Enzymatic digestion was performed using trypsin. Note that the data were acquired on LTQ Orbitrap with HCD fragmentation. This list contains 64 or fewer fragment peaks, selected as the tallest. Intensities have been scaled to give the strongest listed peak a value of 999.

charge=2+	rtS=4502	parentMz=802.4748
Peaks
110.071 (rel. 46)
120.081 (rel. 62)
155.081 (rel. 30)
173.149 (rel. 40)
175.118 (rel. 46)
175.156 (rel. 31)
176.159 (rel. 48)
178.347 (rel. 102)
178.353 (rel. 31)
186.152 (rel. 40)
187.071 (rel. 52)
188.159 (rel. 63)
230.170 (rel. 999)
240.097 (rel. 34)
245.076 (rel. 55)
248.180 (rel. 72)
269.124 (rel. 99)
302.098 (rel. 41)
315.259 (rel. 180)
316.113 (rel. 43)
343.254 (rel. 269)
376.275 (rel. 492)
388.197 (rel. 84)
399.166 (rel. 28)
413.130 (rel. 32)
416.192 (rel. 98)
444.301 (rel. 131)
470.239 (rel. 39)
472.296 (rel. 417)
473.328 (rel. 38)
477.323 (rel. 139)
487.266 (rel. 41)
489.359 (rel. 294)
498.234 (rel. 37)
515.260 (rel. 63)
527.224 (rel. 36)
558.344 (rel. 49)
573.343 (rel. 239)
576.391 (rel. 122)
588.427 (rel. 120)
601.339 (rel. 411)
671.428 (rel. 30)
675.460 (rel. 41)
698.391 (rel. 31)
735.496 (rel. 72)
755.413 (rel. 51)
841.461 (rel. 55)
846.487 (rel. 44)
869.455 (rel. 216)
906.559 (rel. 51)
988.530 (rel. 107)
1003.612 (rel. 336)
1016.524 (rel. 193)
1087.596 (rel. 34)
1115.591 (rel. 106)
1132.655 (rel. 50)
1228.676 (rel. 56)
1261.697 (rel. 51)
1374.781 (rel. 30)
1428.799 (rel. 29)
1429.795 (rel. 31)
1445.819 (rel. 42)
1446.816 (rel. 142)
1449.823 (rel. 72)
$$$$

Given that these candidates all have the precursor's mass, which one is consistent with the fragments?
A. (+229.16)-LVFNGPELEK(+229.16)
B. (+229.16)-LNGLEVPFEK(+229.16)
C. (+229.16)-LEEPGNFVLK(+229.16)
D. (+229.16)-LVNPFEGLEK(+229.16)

(+229.16)-LEEPGNFVLK(+229.16), labeled C. The number of matched b and y ions is 4 for A, 4 for B, 17 for C and 4 for D.

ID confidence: 99%
Fragment matches:
- 120.081: imm. F
- 155.081: PG internal
- 230.170: whole tag
- 269.124: PGN internal
- 315.259: a1
- 343.254: b1
- 376.275: y1
- 416.192: PGNF internal
- 444.301: a2
- 472.296: b2
- 489.359: y2
- 515.260: PGNFV internal
- 573.343: a3
- 588.427: y3
- 601.339: b3
- 698.391: b4
- 735.496: y4
- 755.413: b5
- 841.461: a6
- 869.455: b6
- 906.559: y6
- 988.530: a7
- 1003.612: y7
- 1016.524: b7
- 1087.596: a8
- 1115.591: b8
- 1132.655: y8
- 1228.676: b9
- 1261.697: y9